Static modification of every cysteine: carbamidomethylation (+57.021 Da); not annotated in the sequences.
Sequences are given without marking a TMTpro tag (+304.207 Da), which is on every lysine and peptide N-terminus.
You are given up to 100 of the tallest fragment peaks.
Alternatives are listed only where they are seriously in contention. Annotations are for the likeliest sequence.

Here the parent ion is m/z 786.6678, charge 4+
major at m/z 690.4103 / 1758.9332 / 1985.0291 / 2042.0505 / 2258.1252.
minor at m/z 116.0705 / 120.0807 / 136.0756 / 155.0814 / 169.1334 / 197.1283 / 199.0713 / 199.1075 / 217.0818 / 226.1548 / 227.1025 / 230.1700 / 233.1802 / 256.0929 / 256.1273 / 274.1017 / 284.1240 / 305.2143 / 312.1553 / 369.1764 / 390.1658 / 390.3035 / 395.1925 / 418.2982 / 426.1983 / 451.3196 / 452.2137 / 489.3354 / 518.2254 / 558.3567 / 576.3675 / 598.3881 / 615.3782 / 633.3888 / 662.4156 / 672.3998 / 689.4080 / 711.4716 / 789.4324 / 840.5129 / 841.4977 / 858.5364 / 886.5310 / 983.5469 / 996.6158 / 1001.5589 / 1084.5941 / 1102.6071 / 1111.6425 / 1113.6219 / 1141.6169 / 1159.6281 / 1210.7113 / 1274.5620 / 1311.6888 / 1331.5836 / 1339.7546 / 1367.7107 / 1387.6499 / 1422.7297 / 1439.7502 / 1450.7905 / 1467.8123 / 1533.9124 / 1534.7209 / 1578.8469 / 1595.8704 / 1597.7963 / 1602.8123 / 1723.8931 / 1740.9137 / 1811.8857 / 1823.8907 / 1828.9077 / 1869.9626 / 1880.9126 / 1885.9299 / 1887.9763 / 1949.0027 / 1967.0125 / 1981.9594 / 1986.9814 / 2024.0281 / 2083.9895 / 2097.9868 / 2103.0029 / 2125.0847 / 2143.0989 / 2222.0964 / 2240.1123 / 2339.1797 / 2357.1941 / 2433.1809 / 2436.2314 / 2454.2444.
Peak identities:
- 120.0807: immonium F
- 136.0756: immonium Y
- 155.0814: internal GP
- 169.1334: internal PV-CO
- 197.1283: internal PV
- 199.0713: internal DT-H2O
- 199.1075: internal PE-CO
- 217.0818: internal DT
- 227.1025: internal PE
- 256.0929: internal DTG-H2O
- 256.1273: internal TGP
- 274.1017: internal DTG
- 284.1240: internal GPE
- 305.2143: tag ion
- 312.1553: internal PVD
- 369.1764: internal GPVD
- 390.1658: internal PEY
- 390.3035: a1
- 418.2982: b1
- 451.3196: y1
- 489.3354: b2
- 518.2254: internal PEYQ
- 558.3567: b3-H2O
- 576.3675: b3
- 598.3881: y2
- 615.3782: b4-H2O
- 633.3888: b4
- 662.4156: a5
- 672.3998: b5-H2O
- 690.4103: b5
- 711.4716: y3
- 789.4324: y10-H2O++
- 840.5129: y4
- 858.5364: a7
- 886.5310: b7
- 983.5469: b8-H2O
- 996.6158: y5
- 1001.5589: b8
- 1084.5941: b9-H2O
- 1102.6071: b9
- 1111.6425: y6
- 1141.6169: b10-H2O
- 1159.6281: b10
- 1210.7113: y7
- 1339.7546: y8
- 1367.7107: b12-H2O
- 1450.7905: y9-NH3
- 1467.8123: y9
- 1578.8469: y10-NH3
- 1595.8704: y10
- 1740.9137: y11-H2O
- 1758.9332: y11
- 1869.9626: y12-H2O
- 1887.9763: y12
- 1967.0125: y13-H2O
- 1985.0291: y13
- 2024.0281: y14-H2O
- 2042.0505: y14
- 2125.0847: y15-H2O
- 2143.0989: y15
- 2240.1123: y16-H2O
- 2258.1252: y16
- 2339.1797: y17-H2O
- 2357.1941: y17
- 2433.1809: b20
- 2436.2314: y18-H2O
- 2454.2444: y18
Candidate sequences:
- LASGGPVDTGPEYQQEVDRELFK [99%]
PTMs: only the fixed ones; Chemical formula: C127[13C]14H221N31[15N]4O45; Calculated mass: 3142.6432 Da; Precursor mass error: -0.3 ppm; Intensity explained: 90%; Bond coverage: 22 of 22; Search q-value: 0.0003; Taxon: Rattus norvegicus

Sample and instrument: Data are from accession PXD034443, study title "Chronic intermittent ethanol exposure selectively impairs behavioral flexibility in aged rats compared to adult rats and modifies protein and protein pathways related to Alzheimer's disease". Organism of origin: Rattus norvegicus. Experimental condition: material: hippocampus; time: young adult (8 weeks old at start); tmt mix: ethanol gavage and water gavage rats; fraction: 20. Protease for the digest: trypsin. MS/MS acquired on Q Exactive HF.